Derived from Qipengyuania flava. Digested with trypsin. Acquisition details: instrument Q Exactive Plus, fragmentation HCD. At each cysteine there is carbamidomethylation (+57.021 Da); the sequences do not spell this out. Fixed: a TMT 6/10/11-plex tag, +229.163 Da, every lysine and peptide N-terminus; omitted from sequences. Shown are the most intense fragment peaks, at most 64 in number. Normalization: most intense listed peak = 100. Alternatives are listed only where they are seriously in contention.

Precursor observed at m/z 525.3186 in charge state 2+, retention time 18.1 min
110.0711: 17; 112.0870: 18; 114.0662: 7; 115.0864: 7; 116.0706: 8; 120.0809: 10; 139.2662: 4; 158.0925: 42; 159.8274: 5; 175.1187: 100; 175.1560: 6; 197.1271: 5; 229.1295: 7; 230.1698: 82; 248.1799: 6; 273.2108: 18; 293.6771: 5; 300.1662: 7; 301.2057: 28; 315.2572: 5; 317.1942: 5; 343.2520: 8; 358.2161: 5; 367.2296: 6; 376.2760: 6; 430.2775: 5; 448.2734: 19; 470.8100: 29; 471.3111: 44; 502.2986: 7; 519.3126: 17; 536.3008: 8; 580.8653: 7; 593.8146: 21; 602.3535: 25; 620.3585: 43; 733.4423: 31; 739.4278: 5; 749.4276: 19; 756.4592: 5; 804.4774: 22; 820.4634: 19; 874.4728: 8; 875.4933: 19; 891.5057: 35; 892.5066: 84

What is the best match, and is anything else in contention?
AFATLAAR
Probability correct: 99%

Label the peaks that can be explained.
112.0870 → immonium R-NH3
120.0809 → immonium F
158.0925 → y1-NH3+
175.1187 → y1+
229.1295 → y2-NH3+
230.1698 → whole tag
273.2108 → a1+
300.1662 → y3-NH3+
301.2057 → b1+
317.1942 → y3+
430.2775 → y4+
448.2734 → b2+
519.3126 → b3+
602.3535 → y6+
620.3585 → b4+
733.4423 → b5+
749.4276 → y7+
804.4774 → b6+

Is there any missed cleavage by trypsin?
None were missed.